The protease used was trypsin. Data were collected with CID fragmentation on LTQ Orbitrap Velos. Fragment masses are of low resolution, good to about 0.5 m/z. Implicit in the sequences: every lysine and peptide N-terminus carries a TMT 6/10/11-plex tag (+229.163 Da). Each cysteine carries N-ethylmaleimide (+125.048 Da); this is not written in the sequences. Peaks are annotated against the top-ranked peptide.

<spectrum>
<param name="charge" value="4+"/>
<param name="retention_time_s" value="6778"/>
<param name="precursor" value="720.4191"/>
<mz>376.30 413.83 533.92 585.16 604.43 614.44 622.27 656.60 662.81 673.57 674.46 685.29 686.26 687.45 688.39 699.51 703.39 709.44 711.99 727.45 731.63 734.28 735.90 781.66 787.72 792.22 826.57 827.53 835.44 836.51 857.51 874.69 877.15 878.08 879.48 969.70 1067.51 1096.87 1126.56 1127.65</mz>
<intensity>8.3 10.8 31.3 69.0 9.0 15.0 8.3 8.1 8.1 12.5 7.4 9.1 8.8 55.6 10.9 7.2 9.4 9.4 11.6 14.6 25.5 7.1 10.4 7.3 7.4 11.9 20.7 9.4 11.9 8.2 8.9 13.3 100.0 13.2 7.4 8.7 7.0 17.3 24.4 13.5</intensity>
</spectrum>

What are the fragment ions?
y1 +K 376.30
y4 +PLT 687.45
y6++ +YK 604.43
y10++ 877.15
y10+++ 585.16
y12++ +GQ 969.70
y13+++ +D 685.29
b4 614.44
b5 +L 727.45
b6 +V 826.57
b9 +DGQ 1126.56
b15++ 1096.87
y14-H2O++ 1067.51
b5-H2O 709.44
a5 699.51
y4 13C 688.39
b6 13C 827.53
b9 13C 1127.65

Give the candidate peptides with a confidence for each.
SILALVDGQPWDM(+15.99)YKPLTK
Probability correct: 0.99

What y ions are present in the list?
y1, y4, y6, y10, y12 and y13.

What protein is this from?
Large ribosomal subunit protein mL39 (Mrpl39, Q9JKF7), residues 100 to 118.

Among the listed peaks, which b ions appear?
b4, b5, b6, b9 and b15.

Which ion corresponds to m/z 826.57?
m/z 826.57, ion b6, the first 6 residues (SILALV), charge 1+.